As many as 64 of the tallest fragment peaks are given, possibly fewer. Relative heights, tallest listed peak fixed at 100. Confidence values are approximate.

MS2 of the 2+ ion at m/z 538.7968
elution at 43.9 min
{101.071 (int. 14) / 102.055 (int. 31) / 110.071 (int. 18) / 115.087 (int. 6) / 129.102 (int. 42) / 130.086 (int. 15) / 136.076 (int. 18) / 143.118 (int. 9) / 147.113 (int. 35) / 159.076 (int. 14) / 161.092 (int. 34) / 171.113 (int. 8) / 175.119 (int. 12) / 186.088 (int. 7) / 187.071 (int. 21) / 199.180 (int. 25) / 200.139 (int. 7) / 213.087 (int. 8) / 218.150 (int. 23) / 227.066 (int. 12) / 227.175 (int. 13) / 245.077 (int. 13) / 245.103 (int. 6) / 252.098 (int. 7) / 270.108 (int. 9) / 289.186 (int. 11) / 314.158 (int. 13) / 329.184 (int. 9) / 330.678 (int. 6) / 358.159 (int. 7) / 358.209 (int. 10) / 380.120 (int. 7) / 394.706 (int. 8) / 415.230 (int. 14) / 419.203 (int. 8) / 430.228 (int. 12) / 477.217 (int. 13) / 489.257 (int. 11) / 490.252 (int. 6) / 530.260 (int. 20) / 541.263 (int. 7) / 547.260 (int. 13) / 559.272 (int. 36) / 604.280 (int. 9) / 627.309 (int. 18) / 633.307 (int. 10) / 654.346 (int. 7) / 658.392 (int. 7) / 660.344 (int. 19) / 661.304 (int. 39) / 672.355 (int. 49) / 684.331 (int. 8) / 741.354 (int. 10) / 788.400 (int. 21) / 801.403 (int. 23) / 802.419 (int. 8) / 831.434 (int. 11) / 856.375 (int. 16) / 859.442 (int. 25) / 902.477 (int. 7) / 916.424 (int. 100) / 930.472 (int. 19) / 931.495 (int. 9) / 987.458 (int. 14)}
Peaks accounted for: y(1) +K 147.113; y(2) +A 218.150; y(3) +A 289.186; y(7) 658.392; b(3) +RFD 419.203; b(5) +AG 547.260; b(6) +L 660.344; b(6)^2+ 330.678; b(7) +Q 788.400; b(7)^2+ 394.706; b(8) +A 859.442; b(8)^2+ 430.228; b(9) +A 930.472; y(1)-18 129.102; y(1)-17 130.086; y(9)-18 902.477; imm. Q 101.071
Likeliest peptide: RFDAGLQAAK [confident, 99%]
Mods: none
Calculated monoisotopic mass: 1075.5774 Da
Error: +1.5 ppm
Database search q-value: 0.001
Measured neutral mass: 1075.579 Da
Likely also present: KAETEIEDAA/2 at m/z 538.76, with y(2) 161.092; b(2) 200.139; b(3) 329.184; b(5) 559.272; b(6) 672.355; b(7) 801.403; b(8) 916.424; b(9) 987.458

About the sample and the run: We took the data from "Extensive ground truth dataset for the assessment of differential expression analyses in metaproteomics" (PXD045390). The peptides come from proteins digested with trypsin. Setup: Orbitrap Exploris 480, HCD.